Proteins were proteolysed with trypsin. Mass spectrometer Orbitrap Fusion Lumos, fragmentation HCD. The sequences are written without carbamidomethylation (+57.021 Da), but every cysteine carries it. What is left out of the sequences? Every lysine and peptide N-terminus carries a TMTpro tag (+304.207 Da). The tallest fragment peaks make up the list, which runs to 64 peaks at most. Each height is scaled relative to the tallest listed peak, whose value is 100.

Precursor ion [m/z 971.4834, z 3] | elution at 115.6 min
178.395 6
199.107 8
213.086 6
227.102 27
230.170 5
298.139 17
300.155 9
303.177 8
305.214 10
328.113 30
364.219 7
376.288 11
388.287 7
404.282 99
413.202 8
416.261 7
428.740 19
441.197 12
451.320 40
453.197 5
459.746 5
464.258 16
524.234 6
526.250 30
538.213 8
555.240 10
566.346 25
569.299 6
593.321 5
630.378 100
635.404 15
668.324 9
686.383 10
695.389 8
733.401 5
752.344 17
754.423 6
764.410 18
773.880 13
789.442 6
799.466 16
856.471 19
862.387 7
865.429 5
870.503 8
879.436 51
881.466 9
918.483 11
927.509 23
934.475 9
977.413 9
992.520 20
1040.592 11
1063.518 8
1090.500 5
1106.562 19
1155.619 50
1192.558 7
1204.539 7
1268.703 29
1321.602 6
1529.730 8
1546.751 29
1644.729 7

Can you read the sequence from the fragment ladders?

Converting the precursor at m/z 971.4834 (3+) to neutral mass gives 2911.428 Da.

y ladder, read from the C-terminal end, beginning with water plus a proton (19.018):
y1 451.320: +432.302 = K(+304.21)
y2 566.346: +115.026 = D
y3 695.389: +129.043 = E
y4 862.387: +166.998 = S(+79.97)
y5 977.413: +115.026 = D
y6 1090.500: +113.087 = L/I
y7 1204.539: +114.039 = N
y? 1644.729: +440.190 = a gap, left open
From the final y ion to the full peptide (MH+): 1267.71 = a gap, left open

b series from the N-terminal end, starting value H+ (1.007):
b1 404.282: +403.275 = V with the terminal +304.21
b3 630.378: +226.096 = possibly E + P
b5 856.471: +226.093 = possibly E + P
b6 927.509: +71.038 = A
b7 1040.592: +113.083 = L/I
b8 1155.619: +115.027 = D
b9 1268.703: +113.084 = L/I

These steps get as far as V(226.096 Da)(226.093 Da)ALDL(440.190 Da)NLDS[Phospho]EDK, leaving the gaps open. Each L may be isoleucine.

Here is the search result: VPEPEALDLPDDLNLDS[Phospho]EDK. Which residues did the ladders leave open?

The gap of 226.096 is PE, calculated 226.095.
The gap of 226.093 is PE, calculated 226.095.
The gap of 440.190 is PDDL, calculated 440.191.
Whole peptide: calculated 2911.424 Da, measured 2911.428.

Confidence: confident
Explained peaks: 199.107 PE-CO internal; 213.086 PD internal; 227.102 PE internal; 298.139 PEA internal; 300.155 ALD internal; 305.214 cleaved tag; 328.113 PDD internal; 376.288 a1; 404.282 b1; 441.197 DLPD internal; 451.320 y1; 453.197 PEPE internal; 524.234 PEPEA internal; 526.250 PEALD internal; 555.240 PDDLN internal; 566.346 y2; 630.378 b3; 668.324 PDDLNL internal; 695.389 y3; 764.410 y4-H3PO4; 773.880 y11-H3PO4 2+; 856.471 b5; 862.387 y4; 879.436 y5-H3PO4; 927.509 b6; 977.413 y5; 992.520 y6-H3PO4; 1040.592 b7; 1090.500 y6; 1106.562 y7-H3PO4; 1155.619 b8; 1204.539 y7; 1268.703 b9; 1546.751 y11-H3PO4; 1644.729 y11